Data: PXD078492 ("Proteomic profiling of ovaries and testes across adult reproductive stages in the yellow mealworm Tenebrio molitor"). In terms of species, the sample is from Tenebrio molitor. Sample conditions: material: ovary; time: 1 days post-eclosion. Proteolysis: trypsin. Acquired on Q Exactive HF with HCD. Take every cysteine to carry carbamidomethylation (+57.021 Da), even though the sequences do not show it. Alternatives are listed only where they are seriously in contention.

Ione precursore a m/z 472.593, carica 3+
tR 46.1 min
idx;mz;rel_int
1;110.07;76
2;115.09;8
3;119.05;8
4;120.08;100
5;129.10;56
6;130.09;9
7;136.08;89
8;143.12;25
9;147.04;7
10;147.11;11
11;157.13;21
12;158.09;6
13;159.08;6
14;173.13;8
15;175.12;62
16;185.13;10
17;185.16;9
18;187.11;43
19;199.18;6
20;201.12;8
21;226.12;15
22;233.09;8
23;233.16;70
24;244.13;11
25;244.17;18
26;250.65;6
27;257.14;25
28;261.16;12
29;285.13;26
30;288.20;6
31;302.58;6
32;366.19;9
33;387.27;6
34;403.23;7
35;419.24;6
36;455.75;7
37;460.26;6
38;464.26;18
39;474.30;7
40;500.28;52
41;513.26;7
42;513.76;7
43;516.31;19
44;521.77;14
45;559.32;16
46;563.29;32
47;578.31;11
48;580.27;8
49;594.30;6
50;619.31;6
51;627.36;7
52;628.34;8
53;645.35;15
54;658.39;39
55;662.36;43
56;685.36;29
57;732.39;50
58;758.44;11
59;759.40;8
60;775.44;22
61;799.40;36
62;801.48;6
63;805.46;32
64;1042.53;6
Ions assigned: 120.08 immonium F | 158.09 y1-NH3 | 175.12 y1 | 233.16 a2 | 250.65 y4^2 | 261.16 b2 | 403.23 y3 | 455.75 y8-NH3^2 | 464.26 y8^2 | 500.28 y4 | 513.26 y9-NH3^2 | 513.76 y9-NH3^2+i | 521.77 y9^2 | 578.31 y10^2 | 628.34 y5 | 685.36 y6 | 799.40 y7 | 1042.53 y9
Match: FIIDKNGQPVER (confidence 99%)
Modifications: none | Calculated monoisotopic mass: 1414.7569 Da | Intensity explained: 34% | From protein: Glutathione peroxidase (GEV33_000375, A0A8J6HZC7) | Species: Tenebrio molitor | Residues the ladder does not order: F1-I2, V10-E11
Another precursor seems to contribute: YNNNHIVGSPFR, charge 3, m/z 473.24; its peaks: 419.24 y3 | 563.29 y5 | 662.36 y6 | 775.44 y7